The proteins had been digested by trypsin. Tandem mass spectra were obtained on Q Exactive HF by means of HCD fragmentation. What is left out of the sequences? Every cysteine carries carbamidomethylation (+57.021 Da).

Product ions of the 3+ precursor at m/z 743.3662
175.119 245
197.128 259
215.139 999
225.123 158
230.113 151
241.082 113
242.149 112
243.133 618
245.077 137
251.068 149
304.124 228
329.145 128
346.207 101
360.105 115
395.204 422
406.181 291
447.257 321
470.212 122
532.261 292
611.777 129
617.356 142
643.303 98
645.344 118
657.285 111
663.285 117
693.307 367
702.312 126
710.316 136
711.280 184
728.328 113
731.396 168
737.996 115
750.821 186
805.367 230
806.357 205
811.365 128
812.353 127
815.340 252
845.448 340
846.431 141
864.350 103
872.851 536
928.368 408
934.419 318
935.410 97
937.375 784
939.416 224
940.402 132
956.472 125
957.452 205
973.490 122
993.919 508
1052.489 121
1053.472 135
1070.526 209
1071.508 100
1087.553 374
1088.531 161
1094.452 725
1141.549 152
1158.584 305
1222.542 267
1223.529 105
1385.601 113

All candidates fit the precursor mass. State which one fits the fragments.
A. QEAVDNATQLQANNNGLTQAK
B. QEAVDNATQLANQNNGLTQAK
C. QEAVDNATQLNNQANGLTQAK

B
Matches among the b and y ions: 10 for A, 13 for B and 9 for C.

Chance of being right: 99%
Peak identities:
mz,ion
230.113,a2
241.082,b2-NH3
329.145,b3
346.207,y3
447.257,y4
617.356,y6
657.285,b6
710.316,b7-H2O
728.328,b7
731.396,y7
811.365,b8-H2O
812.353,b8-NH3
845.448,y8
939.416,b9-H2O
940.402,b9-NH3
956.472,y9-NH3
973.490,y9
1052.489,b10-H2O
1053.472,b10-NH3
1070.526,b10
1087.553,y10
1141.549,b11
1158.584,y11
Probably mixed in: ELIEDEDYKCECLHGYR (3+), giving y1 175.119, b2 243.133, y3 395.204, y4 532.261, y5 645.344, y7 934.419, y8 1094.452, y9 1222.542, y10 1385.601